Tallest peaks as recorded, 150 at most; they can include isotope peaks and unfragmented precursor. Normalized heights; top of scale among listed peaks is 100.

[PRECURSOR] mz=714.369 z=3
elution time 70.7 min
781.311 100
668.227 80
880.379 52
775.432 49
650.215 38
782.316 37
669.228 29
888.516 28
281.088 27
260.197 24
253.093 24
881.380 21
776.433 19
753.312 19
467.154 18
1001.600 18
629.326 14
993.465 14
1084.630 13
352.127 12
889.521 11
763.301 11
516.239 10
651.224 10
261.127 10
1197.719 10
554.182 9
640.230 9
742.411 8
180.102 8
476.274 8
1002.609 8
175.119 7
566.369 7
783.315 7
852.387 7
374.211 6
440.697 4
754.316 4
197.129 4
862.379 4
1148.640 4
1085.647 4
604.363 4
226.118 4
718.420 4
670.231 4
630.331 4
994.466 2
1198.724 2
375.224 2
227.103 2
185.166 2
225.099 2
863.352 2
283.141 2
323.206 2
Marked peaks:
- 253.093: a2
- 260.197: y2
- 261.127: int. IM[+15.9949]
- 281.088: b2
- 352.127: b3
- 374.211: int. IM[+15.9949]L
- 375.224: y3
- 440.697: b8++
- 467.154: b4
- 476.274: y4
- 554.182: b5
- 604.363: y5
- 640.230: a6
- 650.215: b6-H2O
- 651.224: b6-H2O M+1
- 668.227: b6
- 669.228: b6 M+1
- 670.231: b6 M+2
- 753.312: a7
- 754.316: a7 M+1
- 763.301: b7-H2O
- 775.432: y7
- 776.433: y7 M+1
- 781.311: b7
- 782.316: b7 M+1
- 783.315: b7 M+2
- 852.387: a8
- 863.352: b8-NH3
- 880.379: b8
- 881.380: b8 M+1
- 888.516: y8
- 889.521: y8 M+1
- 993.465: b9
- 994.466: b9 M+1
- 1001.600: y9
- 1002.609: y9 M+1
- 1084.630: y10-CH4SO
- 1148.640: y10
- 1197.719: y11-CH4SO
- 1198.724: y11-CH4SO M+1
Leading candidate: [+27.9949]-DHADSNIVIM[+15.9949]LIGNKTDLK
Estimated probability: 0.90
Competing matches: -
Modifications: formylation on the N-terminus and oxidation on M10 | Molecular formula: C91H153N25O32S | Share of listed intensity explained: 90% | Backbone bonds with an ion: 15 of 18 | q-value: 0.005

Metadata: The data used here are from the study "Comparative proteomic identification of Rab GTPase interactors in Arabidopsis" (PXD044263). The specimen is from Arabidopsis thaliana. Peptides were produced with trypsin as the protease. Which instrument? Q Exactive.